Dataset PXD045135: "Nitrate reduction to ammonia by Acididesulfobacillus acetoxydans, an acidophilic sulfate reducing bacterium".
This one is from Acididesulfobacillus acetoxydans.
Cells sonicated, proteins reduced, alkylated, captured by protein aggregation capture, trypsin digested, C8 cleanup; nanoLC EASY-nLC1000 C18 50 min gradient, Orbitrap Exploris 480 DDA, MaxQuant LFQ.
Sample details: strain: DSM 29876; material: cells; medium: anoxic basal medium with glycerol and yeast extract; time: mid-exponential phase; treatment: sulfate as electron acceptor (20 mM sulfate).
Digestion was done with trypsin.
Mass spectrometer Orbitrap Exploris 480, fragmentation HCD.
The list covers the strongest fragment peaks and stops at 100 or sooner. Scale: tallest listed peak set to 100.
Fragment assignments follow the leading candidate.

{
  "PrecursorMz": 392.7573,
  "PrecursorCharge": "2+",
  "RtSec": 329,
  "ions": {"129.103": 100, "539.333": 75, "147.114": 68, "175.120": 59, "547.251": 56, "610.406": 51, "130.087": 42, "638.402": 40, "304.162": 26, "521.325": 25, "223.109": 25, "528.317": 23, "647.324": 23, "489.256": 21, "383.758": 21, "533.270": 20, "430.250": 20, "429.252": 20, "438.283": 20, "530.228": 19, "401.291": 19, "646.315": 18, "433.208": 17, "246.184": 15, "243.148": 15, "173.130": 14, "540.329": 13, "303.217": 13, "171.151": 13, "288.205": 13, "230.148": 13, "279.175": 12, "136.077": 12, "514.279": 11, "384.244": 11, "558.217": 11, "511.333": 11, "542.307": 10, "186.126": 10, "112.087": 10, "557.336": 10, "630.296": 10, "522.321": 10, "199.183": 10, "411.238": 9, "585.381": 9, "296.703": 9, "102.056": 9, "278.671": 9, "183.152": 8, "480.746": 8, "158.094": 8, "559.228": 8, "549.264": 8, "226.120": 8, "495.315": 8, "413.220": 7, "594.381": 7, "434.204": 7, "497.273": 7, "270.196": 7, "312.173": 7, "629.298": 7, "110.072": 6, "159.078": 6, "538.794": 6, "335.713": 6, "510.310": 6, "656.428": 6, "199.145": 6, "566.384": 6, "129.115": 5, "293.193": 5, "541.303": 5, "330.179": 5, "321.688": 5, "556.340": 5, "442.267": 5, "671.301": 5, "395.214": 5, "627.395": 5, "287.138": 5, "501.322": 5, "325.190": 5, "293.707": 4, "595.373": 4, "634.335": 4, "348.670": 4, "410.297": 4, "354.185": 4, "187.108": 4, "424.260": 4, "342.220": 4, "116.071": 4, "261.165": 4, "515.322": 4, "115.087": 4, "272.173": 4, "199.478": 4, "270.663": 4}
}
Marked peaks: 147.11 is y_1, 246.18 is y_2, 515.32 is y_5, 270.20 is b_2, 438.28 is b_4, 539.33 is b_5, 638.40 is b_6, 129.10 is y_1-H2O, 130.09 is y_1-NH3, 521.33 is b_5-H2O, 261.17 is b_5-H2O 2+, 129.12 is a_1, 610.41 is a_6, 384.24 is p-NH3 2+, 112.09 is imm R-NH3
Matches:
* RIPATVK: 75%
Probable second peptide in the scan: NKSVVVNEER/3 at m/z 391.88, with 175.12 is y_1, 243.15 is b_2, 304.16 is y_2, 330.18 is b_3, 429.25 is b_4, 433.21 is y_3, 528.32 is b_5, 547.25 is y_4, 646.32 is y_5